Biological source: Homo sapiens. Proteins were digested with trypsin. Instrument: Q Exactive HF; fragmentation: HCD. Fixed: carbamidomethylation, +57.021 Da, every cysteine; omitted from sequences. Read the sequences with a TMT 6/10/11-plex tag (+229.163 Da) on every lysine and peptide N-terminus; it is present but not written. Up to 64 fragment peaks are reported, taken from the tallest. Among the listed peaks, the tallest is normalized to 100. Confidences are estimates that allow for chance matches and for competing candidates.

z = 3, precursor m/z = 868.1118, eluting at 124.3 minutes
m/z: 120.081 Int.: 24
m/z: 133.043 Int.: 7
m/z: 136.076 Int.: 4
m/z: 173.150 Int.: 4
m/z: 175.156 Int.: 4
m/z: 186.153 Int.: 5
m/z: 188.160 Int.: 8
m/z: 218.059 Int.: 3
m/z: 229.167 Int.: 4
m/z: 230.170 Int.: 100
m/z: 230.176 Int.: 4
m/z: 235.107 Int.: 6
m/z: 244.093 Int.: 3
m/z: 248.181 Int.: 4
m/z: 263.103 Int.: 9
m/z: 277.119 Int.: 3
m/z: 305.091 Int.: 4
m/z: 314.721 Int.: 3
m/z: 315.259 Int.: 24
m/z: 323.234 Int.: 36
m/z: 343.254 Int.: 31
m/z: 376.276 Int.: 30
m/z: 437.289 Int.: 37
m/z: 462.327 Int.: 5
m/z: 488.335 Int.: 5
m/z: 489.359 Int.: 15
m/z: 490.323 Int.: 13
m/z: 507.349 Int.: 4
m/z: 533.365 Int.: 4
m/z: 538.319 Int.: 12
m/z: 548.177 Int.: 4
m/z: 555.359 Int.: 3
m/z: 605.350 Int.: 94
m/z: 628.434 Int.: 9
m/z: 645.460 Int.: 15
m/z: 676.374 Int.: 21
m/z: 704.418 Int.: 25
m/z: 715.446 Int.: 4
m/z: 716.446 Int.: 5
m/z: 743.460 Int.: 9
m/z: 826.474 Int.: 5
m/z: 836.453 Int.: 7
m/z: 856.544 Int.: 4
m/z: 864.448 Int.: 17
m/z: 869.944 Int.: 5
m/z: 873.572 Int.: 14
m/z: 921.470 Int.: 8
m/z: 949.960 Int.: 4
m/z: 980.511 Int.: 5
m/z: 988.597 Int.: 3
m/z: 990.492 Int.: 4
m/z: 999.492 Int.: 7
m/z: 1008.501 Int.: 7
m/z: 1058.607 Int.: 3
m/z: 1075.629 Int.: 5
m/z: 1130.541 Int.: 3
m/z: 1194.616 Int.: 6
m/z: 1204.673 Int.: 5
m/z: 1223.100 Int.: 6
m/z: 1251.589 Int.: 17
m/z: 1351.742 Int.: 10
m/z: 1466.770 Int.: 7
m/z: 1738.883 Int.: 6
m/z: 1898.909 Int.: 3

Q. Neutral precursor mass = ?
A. Neutral mass: 2601.314 Da; formula: (m/z − 1.00728) × 3.

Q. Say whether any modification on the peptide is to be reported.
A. None.

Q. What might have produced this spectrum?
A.
1) LFDVCGSQDFESDLDRLK	0.99

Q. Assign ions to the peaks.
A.
376.276	y1
489.359	y2
645.460	y3
323.234	y3²⁺
873.572	y5
437.289	y5²⁺
988.597	y6
1075.629	y7
538.319	y7²⁺
1204.673	y8
1351.742	y9
676.374	y9²⁺
1466.770	y10
1738.883	y13
869.944	y13²⁺
1898.909	y14
949.960	y14²⁺
999.492	y15²⁺
1130.541	y17²⁺
343.254	b1
490.323	b2
605.350	b3
704.418	b4
864.448	b5
921.470	b6
1008.501	b7
1251.589	b9
628.434	y3-NH3
314.721	y3-NH3²⁺
743.460	y4-NH3
856.544	y5-NH3
1058.607	y7-NH3
990.492	b7-H2O
315.259	a1
462.327	a2
836.453	a5
980.511	a7
218.059	internal CG
235.107	internal FD-CO
244.093	internal QD
263.103	internal FD
277.119	internal FE
305.091	internal CGS
120.081	immonium F
133.043	immonium C(cam)
230.170	whole tag

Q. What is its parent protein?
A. DNA repair protein RAD50 (RAD50, Q92878), residues 629 to 646.